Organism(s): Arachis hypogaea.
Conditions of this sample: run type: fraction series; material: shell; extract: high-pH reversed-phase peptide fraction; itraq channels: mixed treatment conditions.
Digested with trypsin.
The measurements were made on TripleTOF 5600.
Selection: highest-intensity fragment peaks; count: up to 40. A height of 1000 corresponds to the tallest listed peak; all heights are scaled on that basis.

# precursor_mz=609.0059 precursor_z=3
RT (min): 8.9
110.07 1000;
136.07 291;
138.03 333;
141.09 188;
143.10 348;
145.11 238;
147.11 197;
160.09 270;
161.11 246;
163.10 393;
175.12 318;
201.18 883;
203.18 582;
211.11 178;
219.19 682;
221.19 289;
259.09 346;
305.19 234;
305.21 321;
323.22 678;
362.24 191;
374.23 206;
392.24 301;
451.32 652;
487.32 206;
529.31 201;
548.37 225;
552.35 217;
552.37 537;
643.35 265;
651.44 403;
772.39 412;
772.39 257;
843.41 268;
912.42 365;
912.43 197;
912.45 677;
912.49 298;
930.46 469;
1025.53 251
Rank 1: (itraq8)-SHGGEASIMVTK(itraq8)
Assignment confidence: 99%
Modified residues: an iTRAQ 8-plex tag on the N-terminus and an iTRAQ 8-plex tag on K12
Elemental formula: C64[13C]14H133N21[15N]2O24S
Error: -3.6 ppm
Matched intensity: 36%
From protein: mannose-1-phosphate guanylyltransferase (Ahy_A07g032032, A0A444YCY5)
Organism: Arachis hypogaea
Order not shown by the fragments: I8-M9
Annotated peaks:
110.07: imm. H
392.24: b1
451.32: y1
529.31: b2
552.37: y2
643.35: b4
651.44: y3
772.39: b5
843.41: b6
912.45: b7-H2O
930.46: b7
1025.53: b8-H2O